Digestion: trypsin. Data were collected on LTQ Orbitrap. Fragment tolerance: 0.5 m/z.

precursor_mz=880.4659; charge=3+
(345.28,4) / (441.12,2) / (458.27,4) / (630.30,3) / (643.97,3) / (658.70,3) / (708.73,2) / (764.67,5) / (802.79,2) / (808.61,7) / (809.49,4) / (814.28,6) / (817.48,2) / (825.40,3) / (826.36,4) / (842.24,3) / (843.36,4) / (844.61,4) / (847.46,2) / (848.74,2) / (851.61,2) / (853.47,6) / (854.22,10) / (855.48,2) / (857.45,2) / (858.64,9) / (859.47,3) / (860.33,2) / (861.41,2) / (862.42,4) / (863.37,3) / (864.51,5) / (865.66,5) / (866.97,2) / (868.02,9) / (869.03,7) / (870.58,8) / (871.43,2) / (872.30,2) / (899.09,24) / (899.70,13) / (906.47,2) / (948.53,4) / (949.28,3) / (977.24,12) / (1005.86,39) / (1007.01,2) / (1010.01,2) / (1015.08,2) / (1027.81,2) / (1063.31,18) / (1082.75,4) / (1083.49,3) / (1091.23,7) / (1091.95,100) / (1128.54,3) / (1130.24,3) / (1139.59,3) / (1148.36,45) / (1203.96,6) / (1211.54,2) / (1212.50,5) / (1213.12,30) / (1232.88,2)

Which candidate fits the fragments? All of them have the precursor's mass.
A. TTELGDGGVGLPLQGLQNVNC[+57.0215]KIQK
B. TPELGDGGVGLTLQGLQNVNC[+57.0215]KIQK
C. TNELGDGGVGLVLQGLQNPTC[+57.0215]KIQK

C
Matching b and y ions: 0 for A, 2 for B and 16 for C.

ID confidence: 99%
Labelled peaks: 764.67 y13++ | 870.58 y15++ | 899.09 y16++ | 948.53 y17++ | 977.24 y18++ | 1005.86 y19++ | 1063.31 y20++ | 1091.95 y21++ | 1148.36 y22++ | 1213.12 y23++ | 345.28 b3+ | 458.27 b4+ | 630.30 b6+ | 843.36 b9+ | 825.40 b9-H2O+